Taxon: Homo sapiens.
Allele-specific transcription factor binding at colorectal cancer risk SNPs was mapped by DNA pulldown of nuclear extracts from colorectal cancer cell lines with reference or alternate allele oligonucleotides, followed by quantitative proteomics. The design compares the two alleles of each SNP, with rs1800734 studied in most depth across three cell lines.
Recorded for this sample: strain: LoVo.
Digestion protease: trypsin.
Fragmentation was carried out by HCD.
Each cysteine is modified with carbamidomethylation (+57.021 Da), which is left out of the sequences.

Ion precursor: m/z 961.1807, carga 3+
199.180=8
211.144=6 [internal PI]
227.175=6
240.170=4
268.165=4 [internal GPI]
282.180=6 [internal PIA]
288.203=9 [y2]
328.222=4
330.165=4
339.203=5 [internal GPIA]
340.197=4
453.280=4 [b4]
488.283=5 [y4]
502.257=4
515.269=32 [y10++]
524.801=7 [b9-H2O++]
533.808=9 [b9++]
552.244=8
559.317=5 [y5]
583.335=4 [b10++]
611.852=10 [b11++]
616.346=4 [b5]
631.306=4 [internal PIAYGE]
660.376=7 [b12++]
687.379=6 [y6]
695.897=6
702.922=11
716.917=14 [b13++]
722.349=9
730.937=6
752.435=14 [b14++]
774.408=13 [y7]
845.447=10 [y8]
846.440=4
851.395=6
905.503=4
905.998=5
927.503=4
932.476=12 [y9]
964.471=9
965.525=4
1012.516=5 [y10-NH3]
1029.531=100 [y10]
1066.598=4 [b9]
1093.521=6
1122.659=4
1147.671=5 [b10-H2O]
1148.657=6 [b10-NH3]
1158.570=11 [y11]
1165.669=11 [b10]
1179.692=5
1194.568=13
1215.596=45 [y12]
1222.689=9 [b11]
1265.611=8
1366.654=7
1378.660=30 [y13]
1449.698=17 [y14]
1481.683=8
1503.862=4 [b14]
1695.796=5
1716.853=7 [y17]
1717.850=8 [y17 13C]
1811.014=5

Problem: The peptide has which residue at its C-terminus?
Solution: That is arginine (R).

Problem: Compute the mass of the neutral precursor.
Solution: 2880.520 Da, obtained as 3 × (m/z − 1.00728).

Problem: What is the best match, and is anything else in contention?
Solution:
* (carb)-LPAKYVIHTVGPIAYGEPSASQAAELR	highly likely
* LPAK(carb)YVIHTVGPIAYGEPSASQAAELR	less likely